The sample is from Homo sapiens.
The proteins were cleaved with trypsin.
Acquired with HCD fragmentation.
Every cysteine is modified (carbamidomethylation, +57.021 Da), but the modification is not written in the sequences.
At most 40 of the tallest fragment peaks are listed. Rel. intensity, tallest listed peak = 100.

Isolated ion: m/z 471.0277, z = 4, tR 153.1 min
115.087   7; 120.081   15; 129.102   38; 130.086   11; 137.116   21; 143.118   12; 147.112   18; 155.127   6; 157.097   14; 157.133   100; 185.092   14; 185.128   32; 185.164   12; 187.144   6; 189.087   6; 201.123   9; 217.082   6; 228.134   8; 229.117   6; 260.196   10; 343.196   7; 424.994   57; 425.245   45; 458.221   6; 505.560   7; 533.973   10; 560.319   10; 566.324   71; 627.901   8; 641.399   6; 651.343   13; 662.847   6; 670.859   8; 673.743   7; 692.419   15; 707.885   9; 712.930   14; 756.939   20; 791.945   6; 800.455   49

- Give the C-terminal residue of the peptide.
  It is lysine (K).

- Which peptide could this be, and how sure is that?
  ALPSEELNRQLEKLLK
Conf.: 99%

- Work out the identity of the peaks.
  a2: 157.133
y14 3+: 566.324
y14 4+: 424.994
y13 2+: 800.455
y14 4+ M+1: 425.245
y1-H2O: 129.102
b2: 185.128
y12 2+: 756.939
y1: 147.112
y11 2+: 692.419
internal-PS-CO: 157.097
internal-PS: 185.092
y1-NH3: 130.086
y2: 260.196
y13 3+: 533.973
internal-LN: 228.134
y10 2+: 627.901
internal-SE: 217.082
y13-NH3 2+: 791.945
internal-SE-CO: 189.087
y3 2+: 187.144